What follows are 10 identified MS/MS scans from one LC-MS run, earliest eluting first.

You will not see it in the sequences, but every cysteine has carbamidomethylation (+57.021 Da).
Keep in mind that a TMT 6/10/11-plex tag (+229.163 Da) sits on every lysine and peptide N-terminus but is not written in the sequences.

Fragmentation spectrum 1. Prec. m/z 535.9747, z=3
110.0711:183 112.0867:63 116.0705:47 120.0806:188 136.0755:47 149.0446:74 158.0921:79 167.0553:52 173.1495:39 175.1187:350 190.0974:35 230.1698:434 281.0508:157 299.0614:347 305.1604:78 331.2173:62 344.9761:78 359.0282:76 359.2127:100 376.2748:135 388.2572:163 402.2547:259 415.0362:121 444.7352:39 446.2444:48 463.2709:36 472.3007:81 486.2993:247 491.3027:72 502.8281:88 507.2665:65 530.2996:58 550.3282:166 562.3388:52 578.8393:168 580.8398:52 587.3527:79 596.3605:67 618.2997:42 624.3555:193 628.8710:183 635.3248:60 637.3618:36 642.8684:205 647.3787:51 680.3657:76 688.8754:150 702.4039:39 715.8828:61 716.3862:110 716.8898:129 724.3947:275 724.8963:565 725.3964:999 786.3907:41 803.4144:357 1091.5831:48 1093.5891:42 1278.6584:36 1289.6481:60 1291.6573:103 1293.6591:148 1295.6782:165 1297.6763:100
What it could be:
  ESKPAQGQFR 0.99
Modifications: only the fixed ones | Error: -1.1 ppm | Bond coverage: 8 of 9 | Residues the ladder does not order: P4-A5
Matched peaks:
110.0711 183 unknown
112.0867 63 imm. R-17
116.0705 47 unknown
120.0806 188 imm. F
136.0755 47 unknown
149.0446 74 unknown
158.0921 79 y1-17
167.0553 52 unknown
173.1495 39 unknown
175.1187 350 y1
190.0974 35 unknown
230.1698 434 intact tag
281.0508 157 unknown
299.0614 347 unknown
305.1604 78 y2-17
331.2173 62 a1
344.9761 78 unknown
359.0282 76 unknown
359.2127 100 b1
376.2748 135 unknown
388.2572 163 unknown
402.2547 259 b3^2
415.0362 121 unknown
444.7352 39 unknown
446.2444 48 b2
463.2709 36 unknown
472.3007 81 unknown
486.2993 247 b5^2
491.3027 72 unknown
502.8281 88 unknown
507.2665 65 y4
530.2996 58 parent-17^3
550.3282 166 b6^2
562.3388 52 unknown
578.8393 168 b7^2
580.8398 52 y8^2
587.3527 79 unknown
596.3605 67 unknown
618.2997 42 y5-17
624.3555 193 y9^2
628.8710 183 unknown
635.3248 60 y5
637.3618 36 unknown
642.8684 205 b8^2
647.3787 51 unknown
680.3657 76 unknown
688.8754 150 unknown
702.4039 39 unknown
715.8828 61 unknown
716.3862 110 unknown
716.8898 129 unknown
724.3947 275 unknown
724.8963 565 unknown
725.3964 999 unknown
786.3907 41 y7-17
803.4144 357 y7
1091.5831 48 unknown
1093.5891 42 unknown
1278.6584 36 unknown
1289.6481 60 unknown
1291.6573 103 unknown
1293.6591 148 unknown
1295.6782 165 unknown
1297.6763 100 unknown

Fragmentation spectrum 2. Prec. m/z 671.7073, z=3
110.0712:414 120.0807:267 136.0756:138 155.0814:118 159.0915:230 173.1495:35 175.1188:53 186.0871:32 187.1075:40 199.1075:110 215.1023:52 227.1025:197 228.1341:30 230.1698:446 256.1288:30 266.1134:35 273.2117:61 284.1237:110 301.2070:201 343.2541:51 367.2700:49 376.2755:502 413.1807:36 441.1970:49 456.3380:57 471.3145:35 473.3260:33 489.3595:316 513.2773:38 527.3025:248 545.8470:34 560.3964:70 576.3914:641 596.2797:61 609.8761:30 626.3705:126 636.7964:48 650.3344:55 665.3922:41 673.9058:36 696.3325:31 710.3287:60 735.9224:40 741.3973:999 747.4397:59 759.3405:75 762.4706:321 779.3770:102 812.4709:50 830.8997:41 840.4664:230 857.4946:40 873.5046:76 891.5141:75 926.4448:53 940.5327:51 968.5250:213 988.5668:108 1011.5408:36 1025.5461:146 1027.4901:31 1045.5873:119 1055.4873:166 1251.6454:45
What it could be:
  APEVDVQGPEWSLK 0.99
Modifications: only the fixed ones | Error: +0.8 ppm | Bond coverage: 12 of 13 | Residues the ladder does not order: P2-E3
Matched peaks:
110.0712 414 unknown
120.0807 267 unknown
136.0756 138 unknown
155.0814 118 GP internal
159.0915 230 imm. W
173.1495 35 unknown
175.1188 53 unknown
186.0871 32 QG internal
187.1075 40 VD-28 internal
199.1075 110 PE-28 internal
215.1023 52 VD internal
227.1025 197 PE internal
228.1341 30 VQ internal
230.1698 446 intact tag
256.1288 30 unknown
266.1134 35 GPE-18 internal
273.2117 61 a1
284.1237 110 GPE internal
301.2070 201 b1
343.2541 51 unknown
367.2700 49 unknown
376.2755 502 y1
413.1807 36 PEW internal
441.1970 49 PEVD internal
456.3380 57 unknown
471.3145 35 unknown
473.3260 33 unknown
489.3595 316 y2
513.2773 38 unknown
527.3025 248 b3
545.8470 34 unknown
560.3964 70 unknown
576.3914 641 y3
596.2797 61 unknown
609.8761 30 unknown
626.3705 126 b4
636.7964 48 unknown
650.3344 55 unknown
665.3922 41 unknown
673.9058 36 unknown
696.3325 31 unknown
710.3287 60 unknown
735.9224 40 unknown
741.3973 999 b5
747.4397 59 unknown
759.3405 75 unknown
762.4706 321 y4
779.3770 102 unknown
812.4709 50 a6
830.8997 41 unknown
840.4664 230 b6
857.4946 40 unknown
873.5046 76 y5-18
891.5141 75 y5
926.4448 53 unknown
940.5327 51 a7
968.5250 213 b7
988.5668 108 y6
1011.5408 36 unknown
1025.5461 146 b8
1027.4901 31 unknown
1045.5873 119 y7
1055.4873 166 unknown
1251.6454 45 b10

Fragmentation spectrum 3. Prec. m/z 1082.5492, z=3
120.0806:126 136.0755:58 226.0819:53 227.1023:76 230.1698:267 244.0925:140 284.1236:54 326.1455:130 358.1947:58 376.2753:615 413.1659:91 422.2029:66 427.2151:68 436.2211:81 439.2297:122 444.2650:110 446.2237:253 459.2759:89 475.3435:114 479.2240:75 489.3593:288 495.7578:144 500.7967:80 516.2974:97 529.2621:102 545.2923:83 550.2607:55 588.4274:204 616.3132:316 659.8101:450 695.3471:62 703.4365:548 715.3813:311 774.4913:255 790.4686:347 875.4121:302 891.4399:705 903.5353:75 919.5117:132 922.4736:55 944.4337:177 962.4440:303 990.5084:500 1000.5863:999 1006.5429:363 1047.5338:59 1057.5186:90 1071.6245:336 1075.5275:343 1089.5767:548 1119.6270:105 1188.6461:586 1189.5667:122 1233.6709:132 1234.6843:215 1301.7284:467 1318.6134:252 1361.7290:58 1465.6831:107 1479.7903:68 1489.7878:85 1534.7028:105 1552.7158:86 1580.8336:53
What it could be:
  VDGDVCSLNEFSITGSTYAPEGEVLK 0.99
Modifications: only the fixed ones | Error: +1.3 ppm | Bond coverage: 20 of 25 | Residues the ladder does not order: V1-D2, G3-D4, G15-T17, G22-E23
Matched peaks:
120.0806 126 imm. F
136.0755 58 imm. Y
226.0819 53 NE-18 internal
227.1023 76 PE internal
230.1698 267 intact tag
244.0925 140 NE internal
284.1236 54 PEG internal
326.1455 130 unknown
358.1947 58 unknown
376.2753 615 y1
413.1659 91 PEGE internal
422.2029 66 unknown
427.2151 68 unknown
436.2211 81 unknown
439.2297 122 unknown
444.2650 110 b2
446.2237 253 unknown
459.2759 89 unknown
475.3435 114 unknown
479.2240 75 unknown
489.3593 288 y2
495.7578 144 unknown
500.7967 80 y7^2
516.2974 97 unknown
529.2621 102 unknown
545.2923 83 unknown
550.2607 55 unknown
588.4274 204 y3
616.3132 316 b4
659.8101 450 unknown
695.3471 62 unknown
703.4365 548 unknown
715.3813 311 b5
774.4913 255 y5
790.4686 347 unknown
875.4121 302 b6
891.4399 705 unknown
903.5353 75 y6
919.5117 132 unknown
922.4736 55 unknown
944.4337 177 b7-18
962.4440 303 b7
990.5084 500 unknown
1000.5863 999 y7
1006.5429 363 unknown
1047.5338 59 a8
1057.5186 90 b8-18
1071.6245 336 y8
1075.5275 343 b8
1089.5767 548 unknown
1119.6270 105 unknown
1188.6461 586 unknown
1189.5667 122 b9
1233.6709 132 unknown
1234.6843 215 y9
1301.7284 467 unknown
1318.6134 252 b10
1361.7290 58 unknown
1465.6831 107 b11
1479.7903 68 y12
1489.7878 85 unknown
1534.7028 105 b12-18
1552.7158 86 b12
1580.8336 53 y13

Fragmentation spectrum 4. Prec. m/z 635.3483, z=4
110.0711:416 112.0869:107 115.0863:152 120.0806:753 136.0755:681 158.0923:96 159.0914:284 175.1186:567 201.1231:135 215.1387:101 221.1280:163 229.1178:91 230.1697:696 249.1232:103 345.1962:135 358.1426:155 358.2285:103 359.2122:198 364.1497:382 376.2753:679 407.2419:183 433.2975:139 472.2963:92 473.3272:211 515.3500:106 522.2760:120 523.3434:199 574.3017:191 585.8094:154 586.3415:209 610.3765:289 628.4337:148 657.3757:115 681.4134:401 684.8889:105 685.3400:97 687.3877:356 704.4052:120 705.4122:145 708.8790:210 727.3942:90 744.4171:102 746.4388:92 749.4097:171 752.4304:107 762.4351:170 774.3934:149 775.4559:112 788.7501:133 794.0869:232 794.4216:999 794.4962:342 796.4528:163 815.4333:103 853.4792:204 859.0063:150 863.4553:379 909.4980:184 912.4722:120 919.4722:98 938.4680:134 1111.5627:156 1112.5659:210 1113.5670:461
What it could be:
  ELNARPMEVFMCSVLKR 0.99
Modifications: only the fixed ones | Error: -1.8 ppm | Bond coverage: 10 of 16 | Residues the ladder does not order: P6-M7, V9-F10, C12-K16
Matched peaks:
110.0711 416 unknown
112.0869 107 imm. R-17
115.0863 152 unknown
120.0806 753 imm. F
136.0755 681 unknown
158.0923 96 y1-17
159.0914 284 unknown
175.1186 567 y1
201.1231 135 unknown
215.1387 101 unknown
221.1280 163 unknown
229.1178 91 unknown
230.1697 696 intact tag
249.1232 103 unknown
345.1962 135 unknown
358.1426 155 PME internal
358.2285 103 unknown
359.2122 198 b1
364.1497 382 unknown
376.2753 679 unknown
407.2419 183 b5^2
433.2975 139 unknown
472.2963 92 b2
473.3272 211 unknown
515.3500 106 y2-17
522.2760 120 unknown
523.3434 199 unknown
574.3017 191 unknown
585.8094 154 b8^2
586.3415 209 b3
610.3765 289 unknown
628.4337 148 y3-17
657.3757 115 b4
681.4134 401 unknown
684.8889 105 y9^2
685.3400 97 unknown
687.3877 356 unknown
704.4052 120 unknown
705.4122 145 unknown
708.8790 210 b10^2
727.3942 90 y16^3
744.4171 102 unknown
746.4388 92 unknown
749.4097 171 y10^2
752.4304 107 unknown
762.4351 170 unknown
774.3934 149 b11^2
775.4559 112 unknown
788.7501 133 unknown
794.0869 232 unknown
794.4216 999 unknown
794.4962 342 unknown
796.4528 163 b5-17
815.4333 103 unknown
853.4792 204 unknown
859.0063 150 unknown
863.4553 379 y12^2
909.4980 184 unknown
912.4722 120 unknown
919.4722 98 unknown
938.4680 134 unknown
1111.5627 156 unknown
1112.5659 210 unknown
1113.5670 461 unknown

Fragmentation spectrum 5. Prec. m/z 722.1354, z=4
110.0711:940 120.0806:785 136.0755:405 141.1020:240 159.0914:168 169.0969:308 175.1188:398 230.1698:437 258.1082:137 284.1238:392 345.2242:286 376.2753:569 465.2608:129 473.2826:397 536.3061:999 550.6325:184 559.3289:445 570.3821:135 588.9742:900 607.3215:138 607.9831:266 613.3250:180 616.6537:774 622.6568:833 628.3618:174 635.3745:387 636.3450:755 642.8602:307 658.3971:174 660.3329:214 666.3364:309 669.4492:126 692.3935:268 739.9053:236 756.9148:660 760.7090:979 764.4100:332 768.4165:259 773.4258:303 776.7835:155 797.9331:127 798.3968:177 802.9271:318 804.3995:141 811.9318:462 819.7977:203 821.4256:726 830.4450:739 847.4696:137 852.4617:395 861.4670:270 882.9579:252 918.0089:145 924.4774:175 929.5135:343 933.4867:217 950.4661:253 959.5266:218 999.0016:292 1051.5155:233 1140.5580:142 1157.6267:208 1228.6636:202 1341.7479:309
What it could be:
  VTEVDGVLDALHGSVLTEGQYQAVR 0.99
Modifications: only the fixed ones | Error: -0.3 ppm | Bond coverage: 20 of 24 | Residues the ladder does not order: V1-E3, L8-D9, A23-V24
Matched peaks:
110.0711 940 imm. H
120.0806 785 unknown
136.0755 405 imm. Y
141.1020 240 unknown
159.0914 168 unknown
169.0969 308 unknown
175.1188 398 y1
230.1698 437 intact tag
258.1082 137 unknown
284.1238 392 unknown
345.2242 286 y3
376.2753 569 unknown
465.2608 129 unknown
473.2826 397 y4
536.3061 999 unknown
550.6325 184 unknown
559.3289 445 b3
570.3821 135 unknown
588.9742 900 unknown
607.3215 138 unknown
607.9831 266 unknown
613.3250 180 unknown
616.6537 774 unknown
622.6568 833 unknown
628.3618 174 unknown
635.3745 387 unknown
636.3450 755 y5
642.8602 307 unknown
658.3971 174 b4
660.3329 214 unknown
666.3364 309 unknown
669.4492 126 unknown
692.3935 268 unknown
739.9053 236 b12^2
756.9148 660 unknown
760.7090 979 unknown
764.4100 332 y6
768.4165 259 b13^2
773.4258 303 b5
776.7835 155 unknown
797.9331 127 unknown
798.3968 177 unknown
802.9271 318 b14-18^2
804.3995 141 y7-17
811.9318 462 b14^2
819.7977 203 unknown
821.4256 726 y7
830.4450 739 b6
847.4696 137 unknown
852.4617 395 b15-18^2
861.4670 270 b15^2
882.9579 252 unknown
918.0089 145 b16^2
924.4774 175 unknown
929.5135 343 b7
933.4867 217 unknown
950.4661 253 y8
959.5266 218 b17-18^2
999.0016 292 unknown
1051.5155 233 y9
1140.5580 142 unknown
1157.6267 208 b9
1228.6636 202 b10
1341.7479 309 b11

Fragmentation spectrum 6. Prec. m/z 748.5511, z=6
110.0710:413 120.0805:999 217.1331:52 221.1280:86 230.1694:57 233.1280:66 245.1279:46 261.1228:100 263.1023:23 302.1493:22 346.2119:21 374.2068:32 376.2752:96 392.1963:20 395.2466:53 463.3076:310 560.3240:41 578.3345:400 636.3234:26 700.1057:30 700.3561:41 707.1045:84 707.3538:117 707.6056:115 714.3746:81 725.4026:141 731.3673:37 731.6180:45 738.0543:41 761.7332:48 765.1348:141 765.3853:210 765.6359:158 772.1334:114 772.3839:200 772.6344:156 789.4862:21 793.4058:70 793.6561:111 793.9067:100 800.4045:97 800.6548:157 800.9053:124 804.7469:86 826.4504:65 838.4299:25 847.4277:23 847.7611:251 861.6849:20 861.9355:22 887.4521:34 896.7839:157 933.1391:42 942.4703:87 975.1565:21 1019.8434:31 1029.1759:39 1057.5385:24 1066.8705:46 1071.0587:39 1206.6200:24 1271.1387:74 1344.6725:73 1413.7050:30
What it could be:
  SKDSEHYKAYEDAAEEFHPYIPFFATFDSK 0.99
Modifications: only the fixed ones | Error: +0.3 ppm | Bond coverage: 15 of 29 | Residues the ladder does not order: S1-D3, S4-D12, P19-Y20, P22-A25
Matched peaks:
110.0710 413 imm. H
120.0805 999 imm. F
217.1331 52 PF-28 internal
221.1280 86 unknown
230.1694 57 intact tag
233.1280 66 PY-28 internal
245.1279 46 PF internal
261.1228 100 PY internal
263.1023 23 FD internal
302.1493 22 unknown
346.2119 21 unknown
374.2068 32 PYI internal
376.2752 96 y1
392.1963 20 PFF internal
395.2466 53 b3^2
463.3076 310 y2
560.3240 41 y3-18
578.3345 400 y3
636.3234 26 y9-17^2
700.1057 30 unknown
700.3561 41 unknown
707.1045 84 unknown
707.3538 117 unknown
707.6056 115 unknown
714.3746 81 b12^3
725.4026 141 y4
731.3673 37 unknown
731.6180 45 unknown
738.0543 41 b13^3
761.7332 48 b14^3
765.1348 141 unknown
765.3853 210 unknown
765.6359 158 unknown
772.1334 114 unknown
772.3839 200 unknown
772.6344 156 unknown
789.4862 21 b3
793.4058 70 unknown
793.6561 111 unknown
793.9067 100 unknown
800.4045 97 unknown
800.6548 157 unknown
800.9053 124 unknown
804.7469 86 b15^3
826.4504 65 y5
838.4299 25 unknown
847.4277 23 unknown
847.7611 251 b16^3
861.6849 20 unknown
861.9355 22 unknown
887.4521 34 unknown
896.7839 157 b17^3
933.1391 42 unknown
942.4703 87 b18^3
975.1565 21 unknown
1019.8434 31 unknown
1029.1759 39 b20^3
1057.5385 24 unknown
1066.8705 46 b21^3
1071.0587 39 b12^2
1206.6200 24 b15^2
1271.1387 74 b16^2
1344.6725 73 b17^2
1413.7050 30 unknown

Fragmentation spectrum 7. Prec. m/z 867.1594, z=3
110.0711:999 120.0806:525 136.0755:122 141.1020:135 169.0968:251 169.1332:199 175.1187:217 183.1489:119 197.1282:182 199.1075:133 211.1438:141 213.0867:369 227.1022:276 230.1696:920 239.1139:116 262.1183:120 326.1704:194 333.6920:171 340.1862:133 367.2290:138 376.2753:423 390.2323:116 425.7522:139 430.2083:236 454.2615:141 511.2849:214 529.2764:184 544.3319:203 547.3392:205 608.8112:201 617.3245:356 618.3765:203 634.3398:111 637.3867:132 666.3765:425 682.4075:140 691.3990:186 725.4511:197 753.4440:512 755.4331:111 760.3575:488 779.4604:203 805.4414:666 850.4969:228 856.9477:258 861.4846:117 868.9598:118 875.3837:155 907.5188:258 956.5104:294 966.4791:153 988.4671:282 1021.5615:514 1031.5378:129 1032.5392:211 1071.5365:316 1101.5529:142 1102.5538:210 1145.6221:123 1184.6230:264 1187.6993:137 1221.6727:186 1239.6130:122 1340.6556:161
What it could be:
  FEQLSESAKEELINFK 0.90
Modifications: only the fixed ones | Error: +1.9 ppm | Bond coverage: 4 of 15 | Residues the ladder does not order: F1-Q3, L4-E11, N14-F15
Matched peaks:
110.0711 999 unknown
120.0806 525 imm. F
136.0755 122 unknown
141.1020 135 unknown
169.0968 251 unknown
169.1332 199 unknown
175.1187 217 unknown
183.1489 119 unknown
197.1282 182 unknown
199.1075 133 unknown
211.1438 141 unknown
213.0867 369 unknown
227.1022 276 unknown
230.1696 920 intact tag
239.1139 116 unknown
262.1183 120 unknown
326.1704 194 unknown
333.6920 171 unknown
340.1862 133 unknown
367.2290 138 y4-17^2
376.2753 423 y1
390.2323 116 unknown
425.7522 139 unknown
430.2083 236 unknown
454.2615 141 unknown
511.2849 214 unknown
529.2764 184 unknown
544.3319 203 unknown
547.3392 205 unknown
608.8112 201 unknown
617.3245 356 b3-17
618.3765 203 unknown
634.3398 111 b3
637.3867 132 y3
666.3765 425 unknown
682.4075 140 unknown
691.3990 186 unknown
725.4511 197 unknown
753.4440 512 unknown
755.4331 111 unknown
760.3575 488 unknown
779.4604 203 unknown
805.4414 666 unknown
850.4969 228 unknown
856.9477 258 unknown
861.4846 117 parent-17^3
868.9598 118 b11^2
875.3837 155 unknown
907.5188 258 unknown
956.5104 294 unknown
966.4791 153 unknown
988.4671 282 unknown
1021.5615 514 unknown
1031.5378 129 unknown
1032.5392 211 b7-18
1071.5365 316 unknown
1101.5529 142 unknown
1102.5538 210 unknown
1145.6221 123 unknown
1184.6230 264 unknown
1187.6993 137 unknown
1221.6727 186 unknown
1239.6130 122 unknown
1340.6556 161 unknown

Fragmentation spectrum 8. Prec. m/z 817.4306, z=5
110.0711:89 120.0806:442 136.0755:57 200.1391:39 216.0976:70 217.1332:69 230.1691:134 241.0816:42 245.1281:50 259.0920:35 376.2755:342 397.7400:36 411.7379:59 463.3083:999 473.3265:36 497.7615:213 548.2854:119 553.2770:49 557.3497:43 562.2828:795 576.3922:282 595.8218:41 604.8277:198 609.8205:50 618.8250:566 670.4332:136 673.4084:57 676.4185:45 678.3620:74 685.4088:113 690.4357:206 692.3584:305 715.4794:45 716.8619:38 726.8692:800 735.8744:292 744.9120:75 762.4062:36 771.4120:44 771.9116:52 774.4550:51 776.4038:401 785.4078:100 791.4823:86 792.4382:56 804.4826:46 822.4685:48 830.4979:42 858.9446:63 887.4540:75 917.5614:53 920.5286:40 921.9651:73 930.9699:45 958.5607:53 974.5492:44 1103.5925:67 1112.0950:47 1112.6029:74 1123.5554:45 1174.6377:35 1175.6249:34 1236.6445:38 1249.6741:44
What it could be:
  AVIGDHGDEIFSVFGSPFLKDGASEEETNLSK 0.99
Modifications: only the fixed ones | Error: +1.8 ppm | Bond coverage: 17 of 31 | Residues the ladder does not order: A1-D5, G7-D8, P17-E26
Matched peaks:
110.0711 89 imm. H
120.0806 442 imm. F
136.0755 57 unknown
200.1391 39 unknown
216.0976 70 TN internal
217.1332 69 PF-28 internal
230.1691 134 intact tag
241.0816 42 EE-18 internal
245.1281 50 PF internal
259.0920 35 EE internal
376.2755 342 y1
397.7400 36 unknown
411.7379 59 b6^2
463.3083 999 y2
473.3265 36 unknown
497.7615 213 b8^2
548.2854 119 unknown
553.2770 49 b9-18^2
557.3497 43 unknown
562.2828 795 b9^2
576.3922 282 y3
595.8218 41 unknown
604.8277 198 unknown
609.8205 50 b10-18^2
618.8250 566 b10^2
670.4332 136 unknown
673.4084 57 y4-17
676.4185 45 unknown
678.3620 74 unknown
685.4088 113 b5
690.4357 206 y4
692.3584 305 b11^2
715.4794 45 unknown
716.8619 38 unknown
726.8692 800 b12-18^2
735.8744 292 b12^2
744.9120 75 unknown
762.4062 36 unknown
771.4120 44 unknown
771.9116 52 unknown
774.4550 51 y5-17
776.4038 401 b13-18^2
785.4078 100 b13^2
791.4823 86 y5
792.4382 56 unknown
804.4826 46 unknown
822.4685 48 b6
830.4979 42 PFLKD internal
858.9446 63 b14^2
887.4540 75 b15^2
917.5614 53 unknown
920.5286 40 y6
921.9651 73 b16-18^2
930.9699 45 b16^2
958.5607 53 unknown
974.5492 44 unknown
1103.5925 67 y16-17^2
1112.0950 47 y16^2
1112.6029 74 y16^2 M+1
1123.5554 45 b9
1174.6377 35 unknown
1175.6249 34 unknown
1236.6445 38 b10
1249.6741 44 unknown

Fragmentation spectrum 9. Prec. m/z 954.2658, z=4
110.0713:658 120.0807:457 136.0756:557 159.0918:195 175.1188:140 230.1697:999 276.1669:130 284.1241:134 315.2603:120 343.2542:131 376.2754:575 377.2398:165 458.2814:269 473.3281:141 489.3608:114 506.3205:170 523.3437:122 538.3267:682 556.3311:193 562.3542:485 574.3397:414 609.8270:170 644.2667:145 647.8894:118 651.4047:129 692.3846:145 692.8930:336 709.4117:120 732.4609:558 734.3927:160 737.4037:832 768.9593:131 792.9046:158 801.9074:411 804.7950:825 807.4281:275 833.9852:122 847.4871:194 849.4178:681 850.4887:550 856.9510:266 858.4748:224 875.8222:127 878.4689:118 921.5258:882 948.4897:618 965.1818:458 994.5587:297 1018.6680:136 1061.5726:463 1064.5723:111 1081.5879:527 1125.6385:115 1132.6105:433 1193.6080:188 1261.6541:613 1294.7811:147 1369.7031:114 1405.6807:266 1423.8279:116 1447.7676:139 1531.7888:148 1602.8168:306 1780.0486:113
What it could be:
  GSVTYIAPPGNYDASDVVLELEFEGVKEK 0.90
Modifications: only the fixed ones | Error: +0.2 ppm | Bond coverage: 10 of 28 | Residues the ladder does not order: G1-T4, P8-D13, A14-E20, F23-E24, G25-E28
Matched peaks:
110.0713 658 unknown
120.0807 457 imm. F
136.0756 557 imm. Y
159.0918 195 unknown
175.1188 140 unknown
230.1697 999 intact tag
276.1669 130 unknown
284.1241 134 unknown
315.2603 120 unknown
343.2542 131 unknown
376.2754 575 y1
377.2398 165 unknown
458.2814 269 unknown
473.3281 141 unknown
489.3608 114 unknown
506.3205 170 unknown
523.3437 122 unknown
538.3267 682 unknown
556.3311 193 b4-18
562.3542 485 unknown
574.3397 414 b4
609.8270 170 unknown
644.2667 145 PPGNYD internal
647.8894 118 y7^2
651.4047 129 unknown
692.3846 145 unknown
692.8930 336 unknown
709.4117 120 a5
732.4609 558 unknown
734.3927 160 unknown
737.4037 832 b5
768.9593 131 y9^2
792.9046 158 unknown
801.9074 411 unknown
804.7950 825 unknown
807.4281 275 unknown
833.9852 122 unknown
847.4871 194 unknown
849.4178 681 unknown
850.4887 550 b6
856.9510 266 unknown
858.4748 224 unknown
875.8222 127 unknown
878.4689 118 unknown
921.5258 882 b7
948.4897 618 unknown
965.1818 458 y22^3
994.5587 297 unknown
1018.6680 136 y5
1061.5726 463 unknown
1064.5723 111 unknown
1081.5879 527 unknown
1125.6385 115 y16^2
1132.6105 433 unknown
1193.6080 188 unknown
1261.6541 613 unknown
1294.7811 147 y7
1369.7031 114 unknown
1405.6807 266 unknown
1423.8279 116 y8
1447.7676 139 unknown
1531.7888 148 unknown
1602.8168 306 unknown
1780.0486 113 unknown
Another precursor seems to contribute: IDFEDVIAEPEGTHSFDGIWK (3+), giving 458.2814 -> b2, 562.3542 -> y2, 732.4609 -> y4, 734.3927 -> b4, 847.4871 -> y5, 849.4178 -> b5, 948.4897 -> b6, 994.5587 -> y6, 1061.5726 -> b7, 1081.5879 -> y7, 1132.6105 -> b8, 1261.6541 -> b9, 1602.8168 -> y12

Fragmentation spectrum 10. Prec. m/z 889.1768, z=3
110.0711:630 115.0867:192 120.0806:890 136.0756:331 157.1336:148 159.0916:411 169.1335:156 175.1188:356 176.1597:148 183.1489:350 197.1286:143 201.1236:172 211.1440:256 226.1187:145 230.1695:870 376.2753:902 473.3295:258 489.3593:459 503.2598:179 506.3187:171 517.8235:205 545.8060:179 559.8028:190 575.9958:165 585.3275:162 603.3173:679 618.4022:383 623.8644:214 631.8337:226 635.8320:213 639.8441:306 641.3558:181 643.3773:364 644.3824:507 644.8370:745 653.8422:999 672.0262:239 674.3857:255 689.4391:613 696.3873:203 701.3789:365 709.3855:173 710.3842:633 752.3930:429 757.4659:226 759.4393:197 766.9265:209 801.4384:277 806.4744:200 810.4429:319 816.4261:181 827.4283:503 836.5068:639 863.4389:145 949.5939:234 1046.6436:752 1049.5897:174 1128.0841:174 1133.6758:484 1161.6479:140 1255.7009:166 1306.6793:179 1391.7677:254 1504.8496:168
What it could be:
  RPFSQCLSTIISPLFAELK 0.99
Modifications: only the fixed ones | Error: +0.3 ppm | Bond coverage: 13 of 18 | Residues the ladder does not order: R1-C6
Matched peaks:
110.0711 630 unknown
115.0867 192 unknown
120.0806 890 imm. F
136.0756 331 unknown
157.1336 148 unknown
159.0916 411 unknown
169.1335 156 unknown
175.1188 356 unknown
176.1597 148 unknown
183.1489 350 PL-28 internal
197.1286 143 unknown
201.1236 172 LS internal
211.1440 256 PL internal
226.1187 145 unknown
230.1695 870 intact tag
376.2753 902 y1
473.3295 258 unknown
489.3593 459 y2
503.2598 179 b6^2
506.3187 171 unknown
517.8235 205 unknown
545.8060 179 unknown
559.8028 190 b7^2
575.9958 165 unknown
585.3275 162 unknown
603.3173 679 b8^2
618.4022 383 y3
623.8644 214 unknown
631.8337 226 unknown
635.8320 213 unknown
639.8441 306 unknown
641.3558 181 unknown
643.3773 364 unknown
644.3824 507 unknown
644.8370 745 b9-18^2
653.8422 999 b9^2
672.0262 239 unknown
674.3857 255 unknown
689.4391 613 y4
696.3873 203 unknown
701.3789 365 b10-18^2
709.3855 173 unknown
710.3842 633 b10^2
752.3930 429 unknown
757.4659 226 unknown
759.4393 197 unknown
766.9265 209 b11^2
801.4384 277 b12-18^2
806.4744 200 unknown
810.4429 319 b12^2
816.4261 181 unknown
827.4283 503 unknown
836.5068 639 y5
863.4389 145 unknown
949.5939 234 y6
1046.6436 752 y7
1049.5897 174 unknown
1128.0841 174 unknown
1133.6758 484 y8
1161.6479 140 unknown
1255.7009 166 unknown
1306.6793 179 b9
1391.7677 254 unknown
1504.8496 168 unknown

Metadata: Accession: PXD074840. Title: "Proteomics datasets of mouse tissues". The sample was taken from Mus musculus. Conditions of this sample: strain: C57BL/6N; sex: male and female mixed in TMT set. Enzyme: trypsin. The mass spectrometer used was Orbitrap Exploris 240, with HCD as the fragmentation method.